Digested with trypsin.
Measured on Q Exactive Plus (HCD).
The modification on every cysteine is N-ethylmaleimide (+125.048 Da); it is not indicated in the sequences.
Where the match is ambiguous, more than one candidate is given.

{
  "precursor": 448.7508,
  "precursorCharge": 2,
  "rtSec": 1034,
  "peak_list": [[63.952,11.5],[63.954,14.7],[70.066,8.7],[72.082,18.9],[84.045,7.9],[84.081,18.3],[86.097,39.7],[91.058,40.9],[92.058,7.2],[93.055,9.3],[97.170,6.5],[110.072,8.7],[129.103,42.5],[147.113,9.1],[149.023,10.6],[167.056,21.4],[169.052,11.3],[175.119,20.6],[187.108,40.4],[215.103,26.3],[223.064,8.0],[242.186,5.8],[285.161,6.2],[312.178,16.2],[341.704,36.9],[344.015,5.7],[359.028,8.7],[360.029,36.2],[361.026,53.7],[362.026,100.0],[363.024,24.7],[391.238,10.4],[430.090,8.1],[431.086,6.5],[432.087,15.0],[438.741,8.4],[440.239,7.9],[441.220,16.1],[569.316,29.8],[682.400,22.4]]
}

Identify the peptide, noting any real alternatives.
DVLKEHR (confidence 99%)

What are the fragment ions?
* 72.082 = imm. V
* 84.045 = imm. E-H2O
* 84.081 = imm. K-NH3
* 86.097 = imm. L/I
* 110.072 = imm. H
* 175.119 = y1
* 187.108 = a2
* 215.103 = b2
* 285.161 = y4^2+
* 312.178 = y2
* 341.704 = y5^2+
* 391.238 = y6^2+
* 440.239 = precursor-NH3^2+
* 441.220 = y3
* 569.316 = y4
* 682.400 = y5

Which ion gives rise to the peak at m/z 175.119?
m/z 175.119 is due to y1, that is, the last residue (R), charge 1+.

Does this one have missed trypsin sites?
Count: 1. Location: after K4.

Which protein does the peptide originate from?
non-specific serine/threonine protein kinase (sti, M9PI41), residues 952 to 958.

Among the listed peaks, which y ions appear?
y1, y2, y3, y4, y5 and y6.